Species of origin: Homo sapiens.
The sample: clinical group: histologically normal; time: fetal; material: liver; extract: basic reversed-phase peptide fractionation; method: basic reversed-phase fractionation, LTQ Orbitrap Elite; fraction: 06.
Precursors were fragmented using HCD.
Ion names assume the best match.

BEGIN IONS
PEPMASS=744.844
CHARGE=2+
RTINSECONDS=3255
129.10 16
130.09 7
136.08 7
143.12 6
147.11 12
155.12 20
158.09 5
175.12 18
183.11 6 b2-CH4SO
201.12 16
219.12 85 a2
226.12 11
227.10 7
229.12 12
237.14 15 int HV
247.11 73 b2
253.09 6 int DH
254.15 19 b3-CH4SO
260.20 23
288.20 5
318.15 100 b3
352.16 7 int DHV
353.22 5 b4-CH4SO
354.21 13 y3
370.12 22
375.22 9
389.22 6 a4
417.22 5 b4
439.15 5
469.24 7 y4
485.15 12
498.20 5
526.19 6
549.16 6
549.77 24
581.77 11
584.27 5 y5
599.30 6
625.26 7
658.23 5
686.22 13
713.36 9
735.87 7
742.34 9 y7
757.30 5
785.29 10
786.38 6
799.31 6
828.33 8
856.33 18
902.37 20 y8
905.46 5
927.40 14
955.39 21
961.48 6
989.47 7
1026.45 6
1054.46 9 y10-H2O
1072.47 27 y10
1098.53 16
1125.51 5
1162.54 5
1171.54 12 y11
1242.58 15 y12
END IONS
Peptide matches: {"M[Oxidation]VAVGIC[Carbamidomethyl]GTDDHVV": "near certain"}
Monoisotopic mass: 1487.6749 Da; Explained intensity: 50%; Bond coverage: 8 of 13; Observed mass: 1487.673 Da